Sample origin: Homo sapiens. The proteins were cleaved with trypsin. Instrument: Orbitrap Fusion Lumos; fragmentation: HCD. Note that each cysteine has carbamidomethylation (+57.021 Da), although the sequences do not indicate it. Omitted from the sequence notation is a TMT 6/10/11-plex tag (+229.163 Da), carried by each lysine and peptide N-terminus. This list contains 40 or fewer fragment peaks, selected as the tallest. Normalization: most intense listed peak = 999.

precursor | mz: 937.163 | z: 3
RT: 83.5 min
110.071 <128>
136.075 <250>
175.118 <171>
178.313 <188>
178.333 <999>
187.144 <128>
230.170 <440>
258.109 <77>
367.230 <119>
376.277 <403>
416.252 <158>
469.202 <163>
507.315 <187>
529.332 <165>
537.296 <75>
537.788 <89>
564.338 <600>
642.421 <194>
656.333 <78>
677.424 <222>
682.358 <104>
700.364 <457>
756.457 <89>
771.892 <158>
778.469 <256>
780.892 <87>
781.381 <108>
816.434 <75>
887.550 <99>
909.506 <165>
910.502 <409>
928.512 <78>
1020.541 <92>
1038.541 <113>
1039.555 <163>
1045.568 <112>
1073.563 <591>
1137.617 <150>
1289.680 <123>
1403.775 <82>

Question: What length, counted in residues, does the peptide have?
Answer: Residue count: 21.

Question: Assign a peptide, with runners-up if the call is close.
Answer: HTMTPIYPSSNTLVEMTLGMK (confidence 99%)

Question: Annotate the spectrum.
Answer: 110.07 [imm. H], 136.08 [imm. Y], 230.17 [intact tag], 367.23 [b1], 376.28 [y1], 507.32 [y2], 564.34 [y3], 677.42 [y4], 682.36 [b4-18], 700.36 [b4], 778.47 [y5], 909.51 [y6], 910.50 [b6], 1020.54 [y7-18], 1038.54 [y7], 1045.57 [a7], 1073.56 [b7], 1137.62 [y8]

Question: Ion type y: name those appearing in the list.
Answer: y1, y2, y3, y4, y5, y6, y7 and y8.

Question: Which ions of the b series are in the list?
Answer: b1, b4, b6 and b7.